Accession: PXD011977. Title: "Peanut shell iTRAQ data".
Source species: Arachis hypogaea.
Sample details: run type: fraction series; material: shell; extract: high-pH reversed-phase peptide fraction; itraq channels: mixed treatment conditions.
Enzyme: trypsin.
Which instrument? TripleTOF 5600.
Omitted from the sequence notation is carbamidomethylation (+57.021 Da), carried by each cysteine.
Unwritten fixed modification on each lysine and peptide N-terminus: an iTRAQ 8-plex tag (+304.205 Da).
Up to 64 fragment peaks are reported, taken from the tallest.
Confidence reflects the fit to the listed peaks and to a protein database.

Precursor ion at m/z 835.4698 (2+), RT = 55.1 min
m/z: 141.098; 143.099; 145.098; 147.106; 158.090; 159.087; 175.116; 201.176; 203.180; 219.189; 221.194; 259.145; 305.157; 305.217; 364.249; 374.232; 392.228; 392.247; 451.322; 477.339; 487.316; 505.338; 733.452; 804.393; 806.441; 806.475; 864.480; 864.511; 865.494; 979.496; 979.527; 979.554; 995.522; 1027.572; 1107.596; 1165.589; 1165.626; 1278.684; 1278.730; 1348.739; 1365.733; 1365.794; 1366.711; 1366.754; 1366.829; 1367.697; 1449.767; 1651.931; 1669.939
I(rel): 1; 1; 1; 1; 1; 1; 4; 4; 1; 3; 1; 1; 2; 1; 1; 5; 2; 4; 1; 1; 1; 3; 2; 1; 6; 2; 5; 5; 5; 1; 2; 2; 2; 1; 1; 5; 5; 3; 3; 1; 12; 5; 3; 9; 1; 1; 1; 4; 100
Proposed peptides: {"SLWDMGLQLFR": "confident, 99%"}
Bonds covered: 8 of 10; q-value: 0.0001; Observed mass: 1668.925 Da
Fragment assignments: 175.116: y1, 733.452: y6, 864.480: y7, 979.496: y8, 1165.589: y9, 1278.684: y10, 392.247: b1, 505.338: b2, 806.441: b4, 1107.596: b7, 1348.739: b9, 158.090: y1-NH3, 305.157: y2-NH3, 487.316: b2-H2O, 364.249: a1, 477.339: a2, 305.217: intact tag